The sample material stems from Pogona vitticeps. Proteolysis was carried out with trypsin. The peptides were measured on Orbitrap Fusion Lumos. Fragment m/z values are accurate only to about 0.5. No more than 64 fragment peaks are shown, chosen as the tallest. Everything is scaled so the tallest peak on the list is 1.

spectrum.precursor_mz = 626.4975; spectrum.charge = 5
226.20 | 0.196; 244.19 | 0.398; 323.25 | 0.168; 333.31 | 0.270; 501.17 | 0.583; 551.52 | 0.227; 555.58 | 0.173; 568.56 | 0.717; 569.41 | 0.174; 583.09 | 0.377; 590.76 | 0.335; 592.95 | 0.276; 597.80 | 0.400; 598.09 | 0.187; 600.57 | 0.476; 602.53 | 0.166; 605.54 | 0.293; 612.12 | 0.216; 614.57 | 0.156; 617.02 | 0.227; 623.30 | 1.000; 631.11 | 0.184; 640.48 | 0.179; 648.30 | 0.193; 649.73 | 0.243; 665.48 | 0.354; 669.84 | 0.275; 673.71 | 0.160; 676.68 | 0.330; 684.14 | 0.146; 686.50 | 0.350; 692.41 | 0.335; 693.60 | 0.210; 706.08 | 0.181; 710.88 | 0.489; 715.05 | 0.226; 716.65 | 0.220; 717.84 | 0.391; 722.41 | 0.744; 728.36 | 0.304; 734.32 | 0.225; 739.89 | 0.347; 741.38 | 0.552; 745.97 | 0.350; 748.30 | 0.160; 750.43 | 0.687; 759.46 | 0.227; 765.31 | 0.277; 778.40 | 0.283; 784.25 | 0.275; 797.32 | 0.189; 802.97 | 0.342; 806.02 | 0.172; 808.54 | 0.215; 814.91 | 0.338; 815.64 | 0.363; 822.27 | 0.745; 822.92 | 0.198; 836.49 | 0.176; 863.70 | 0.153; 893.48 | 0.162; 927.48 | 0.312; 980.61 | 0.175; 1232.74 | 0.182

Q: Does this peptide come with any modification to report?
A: None to report.

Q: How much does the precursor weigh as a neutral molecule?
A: Take the m/z, subtract 1.00728, multiply what remains by 5, and you get 3127.451 Da.

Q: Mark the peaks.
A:
m/z 244.19: y2 +PK
m/z 568.56: y5 +PKV
m/z 665.48: y6 +P
m/z 333.31: y6^2+
m/z 836.49: y9 +GGG
m/z 893.48: y10 +G
m/z 980.61: y11 +S
m/z 605.54: y14^2+ +SAA
m/z 501.17: y17^3+ +GPH
m/z 808.54: y18^2+ +D
m/z 692.41: y22^3+
m/z 741.38: b7
m/z 927.48: b8 +W
m/z 592.95: b10^2+ +KE
m/z 814.91: b14^2+
m/z 669.84: b18^3+
m/z 765.31: b22^3+
m/z 784.25: b23^3+ +G
m/z 1232.74: b25^2+ +GG
m/z 822.27: b25^3+
m/z 226.20: y2-H2O
m/z 722.41: y16^2+ or y7
m/z 863.70: y26^3+ or y19-H2O^2+
m/z 623.30: precursor-H2O^5+
m/z 569.41: y5 iso1

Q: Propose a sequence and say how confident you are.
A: MSAHNAEWKENSQDGPHSAASGGGGPPKVPK
P(correct): 0.99
Alternatives: -

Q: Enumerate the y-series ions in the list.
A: y2, y5, y6, y9, y10, y11, y14, y17, y18 and y22.

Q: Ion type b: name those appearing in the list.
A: b7, b8, b10, b14, b18, b22, b23 and b25.

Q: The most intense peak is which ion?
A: What appears at m/z 623.30 is precursor-H2O^5+, namely the whole peptide after loss of water.